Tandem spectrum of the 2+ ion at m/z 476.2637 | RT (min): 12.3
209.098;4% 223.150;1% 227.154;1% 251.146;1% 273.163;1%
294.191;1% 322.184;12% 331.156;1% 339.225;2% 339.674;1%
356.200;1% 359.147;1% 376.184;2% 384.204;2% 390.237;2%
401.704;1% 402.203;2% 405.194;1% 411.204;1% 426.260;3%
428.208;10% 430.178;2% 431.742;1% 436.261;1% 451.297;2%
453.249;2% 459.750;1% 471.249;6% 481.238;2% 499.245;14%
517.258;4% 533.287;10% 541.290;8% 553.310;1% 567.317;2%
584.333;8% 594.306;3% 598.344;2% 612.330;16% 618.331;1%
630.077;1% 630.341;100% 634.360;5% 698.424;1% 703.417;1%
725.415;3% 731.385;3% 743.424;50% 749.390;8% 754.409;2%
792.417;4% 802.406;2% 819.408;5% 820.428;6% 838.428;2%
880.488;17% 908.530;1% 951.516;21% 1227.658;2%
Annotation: 405.19: y4, 533.29: y5 +K, 630.34: y6 +P, 743.42: y7 +I, 880.49: y8 +H, 209.10: b2 +AH, 322.18: b3 +I, 634.36: b6 +PKS, 749.39: b7 +D, 820.43: b8 +A, 612.33: y6-18, 725.42: y7-18, 431.74: y8-18^2, 731.39: b7-18, 802.41: b8-18, 401.70: b8-18^2, 402.20: b8-17^2, 294.19: a3, 951.52: precursor, 223.15: internal HI-28, 251.15: internal HI, 331.16: internal KSD, 428.21: internal PKSD, 499.25: internal PKSDA
Potential peptides:
1. AHIPKSDAL, probability 0.99
PTMs: none; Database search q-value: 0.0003; Taxon: Homo sapiens; Precursor neutral mass: 950.513 Da; Stretches of unproven order: none

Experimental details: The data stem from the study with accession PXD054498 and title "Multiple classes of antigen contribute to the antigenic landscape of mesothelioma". Species sampled: Homo sapiens. Sample conditions: material: pleural effusion cells; clinical group: epithelioid malignant pleural mesothelioma; extract: HLA class I peptides (W6/32 immunoprecipitation). Proteolytic digestion was not part of the sample preparation. Spectra were acquired on Bruker Daltonics timsTOF series.